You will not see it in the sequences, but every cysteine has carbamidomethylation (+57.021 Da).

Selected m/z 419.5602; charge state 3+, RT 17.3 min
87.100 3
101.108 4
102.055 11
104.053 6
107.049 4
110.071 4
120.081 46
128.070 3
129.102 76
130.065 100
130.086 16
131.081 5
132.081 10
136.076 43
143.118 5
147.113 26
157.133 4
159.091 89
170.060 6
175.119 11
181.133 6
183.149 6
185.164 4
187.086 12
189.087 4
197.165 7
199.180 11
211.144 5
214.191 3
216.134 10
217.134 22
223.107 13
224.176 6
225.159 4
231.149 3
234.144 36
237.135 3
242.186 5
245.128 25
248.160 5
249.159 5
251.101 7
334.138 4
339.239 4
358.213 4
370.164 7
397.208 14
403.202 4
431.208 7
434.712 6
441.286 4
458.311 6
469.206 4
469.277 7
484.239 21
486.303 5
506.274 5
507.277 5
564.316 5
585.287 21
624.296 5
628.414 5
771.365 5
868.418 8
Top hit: KLPFWTSYSK - near certain, 99%
Monoisotopic mass: 1255.6601 Da | Share of listed intensity explained: 65% | Bond coverage: 8 of 9 | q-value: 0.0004 | From protein: UDP-glucuronosyltransferase (Ugt2b1, Q8R084) | Residues: 103-112 | Protein's organism: Mus musculus | Order not shown by the fragments: K1-L2
Peaks accounted for: 101.108: a1 | 120.081: imm(F) | 129.102: y1-H2O | 130.086: y1-NH3 | 136.076: imm(Y) | 147.113: y1 | 159.091: imm(W) | 183.149: internal-LP-CO | 189.087: internal-TS | 211.144: internal-LP | 214.191: a2 | 216.134: y2-H2O | 217.134: internal-PF-CO | 223.107: internal-SY-CO | 224.176: b2-H2O | 225.159: b2-NH3 | 234.144: y2 | 242.186: b2 | 245.128: internal-PF | 251.101: internal-SY | 339.239: b3 | 358.213: internal-LPF | 397.208: y3 | 431.208: internal-PFW | 458.311: a4 | 469.277: b4-NH3 | 484.239: y4 | 486.303: b4 | 585.287: y5 | 771.365: y6

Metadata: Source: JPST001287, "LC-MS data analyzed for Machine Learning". Sample from Mus musculus. Sample details: strain: C57BL/6; material: liver; health: healthy adult male; extract: tryptic and Lys-C peptides. The digest was prepared with trypsin. The instrument in this experiment was Q Exactive.